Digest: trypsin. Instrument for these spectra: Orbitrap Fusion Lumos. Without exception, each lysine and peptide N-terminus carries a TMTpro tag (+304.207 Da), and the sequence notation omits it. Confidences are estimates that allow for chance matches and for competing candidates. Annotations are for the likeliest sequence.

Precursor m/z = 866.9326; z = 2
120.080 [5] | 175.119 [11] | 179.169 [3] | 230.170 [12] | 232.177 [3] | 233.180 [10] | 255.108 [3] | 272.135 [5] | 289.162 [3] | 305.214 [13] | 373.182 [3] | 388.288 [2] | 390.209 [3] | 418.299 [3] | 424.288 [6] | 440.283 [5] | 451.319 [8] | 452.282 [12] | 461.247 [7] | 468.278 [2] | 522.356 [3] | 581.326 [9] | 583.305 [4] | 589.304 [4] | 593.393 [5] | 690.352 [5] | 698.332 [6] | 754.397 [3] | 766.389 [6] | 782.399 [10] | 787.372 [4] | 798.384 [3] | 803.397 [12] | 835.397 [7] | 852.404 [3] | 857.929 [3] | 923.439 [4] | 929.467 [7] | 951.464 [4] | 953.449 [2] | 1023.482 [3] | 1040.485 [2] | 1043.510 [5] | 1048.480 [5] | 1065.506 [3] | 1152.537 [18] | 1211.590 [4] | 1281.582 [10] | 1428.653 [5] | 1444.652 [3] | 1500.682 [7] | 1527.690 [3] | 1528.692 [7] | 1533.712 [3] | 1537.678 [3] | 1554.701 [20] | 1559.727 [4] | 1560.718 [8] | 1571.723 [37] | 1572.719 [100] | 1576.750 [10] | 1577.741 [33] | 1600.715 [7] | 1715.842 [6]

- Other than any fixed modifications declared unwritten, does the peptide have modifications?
  No reportable modification.

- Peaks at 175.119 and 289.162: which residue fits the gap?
  The residue matching the gap of 114.043 is asparagine (N), residue mass 114.043.

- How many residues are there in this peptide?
  It has 12 residues.

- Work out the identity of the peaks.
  [(120.080, "F immonium"), (175.119, "y1"), (272.135, "y2-NH3"), (289.162, "y2"), (305.214, "whole tag"), (373.182, "y3-NH3"), (390.209, "y3"), (424.288, "a1"), (452.282, "b1"), (461.247, "y4"), (581.326, "b2"), (589.304, "y5"), (690.352, "y6"), (782.399, "b4"), (787.372, "y7-NH3"), (857.929, "prec-H2O²⁺"), (929.467, "b5"), (951.464, "y8"), (1043.510, "b6"), (1048.480, "y9-NH3"), (1065.506, "y9"), (1152.537, "y10"), (1281.582, "y11")]

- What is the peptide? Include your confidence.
  FESNFNTQATNR - confident, 99%

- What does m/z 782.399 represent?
  m/z 782.399 is identified as b4, representing the first 4 residues (FESN), charge 1+.

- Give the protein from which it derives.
  Lysozyme C (LYZ, P00698, Gallus gallus), residues 52 to 63.